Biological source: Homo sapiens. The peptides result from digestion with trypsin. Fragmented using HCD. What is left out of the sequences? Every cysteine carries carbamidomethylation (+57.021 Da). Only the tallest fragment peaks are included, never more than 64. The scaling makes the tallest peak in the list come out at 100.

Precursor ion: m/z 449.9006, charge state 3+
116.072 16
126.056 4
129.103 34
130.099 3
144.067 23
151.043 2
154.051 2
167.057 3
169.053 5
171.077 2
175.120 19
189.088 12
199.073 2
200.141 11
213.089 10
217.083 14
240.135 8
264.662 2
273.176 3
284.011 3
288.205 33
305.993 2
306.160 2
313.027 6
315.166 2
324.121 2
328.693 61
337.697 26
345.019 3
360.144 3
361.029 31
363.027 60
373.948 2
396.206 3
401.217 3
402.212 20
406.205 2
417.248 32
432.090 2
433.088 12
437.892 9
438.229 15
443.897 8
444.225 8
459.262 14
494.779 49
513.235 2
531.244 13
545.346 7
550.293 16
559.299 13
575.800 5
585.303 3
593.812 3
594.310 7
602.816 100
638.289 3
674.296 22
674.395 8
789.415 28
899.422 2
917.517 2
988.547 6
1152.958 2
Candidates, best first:
1. (ac)-TSEAKDEKELR [99%]
Modifications: acetylation on the N-terminus | Formula: C55H94N16O23 | Monoisotopic mass: 1346.6678 Da | Error: +9.0 ppm | Explained intensity: 66% | Backbone bonds with an ion: 10 of 10 | Protein's organism: Homo sapiens | Order taken from the database: none
Peaks accounted for: y1 = 175.120; y2 = 288.205; y3 = 417.248; y4 = 545.346; y4²⁺ = 273.176; y5 = 674.395; y5²⁺ = 337.697; y6 = 789.415; y7 = 917.517; y7²⁺ = 459.262; y8 = 988.547; y8²⁺ = 494.779; y9²⁺ = 559.299; y10²⁺ = 602.816; y10³⁺ = 402.212; b1 = 144.067; b3 = 360.144; y4-NH3²⁺ = 264.662; y5-H2O²⁺ = 328.693; y9-H2O²⁺ = 550.293; y10-H2O²⁺ = 593.812; b2-H2O = 213.089; a1 = 116.072; prec-H2O³⁺ = 443.897; prec-NH3³⁺ = 444.225; SE-CO internal = 189.088; SE-H2O internal = 199.073; AK internal = 200.141; SE internal = 217.083; AKD internal = 315.166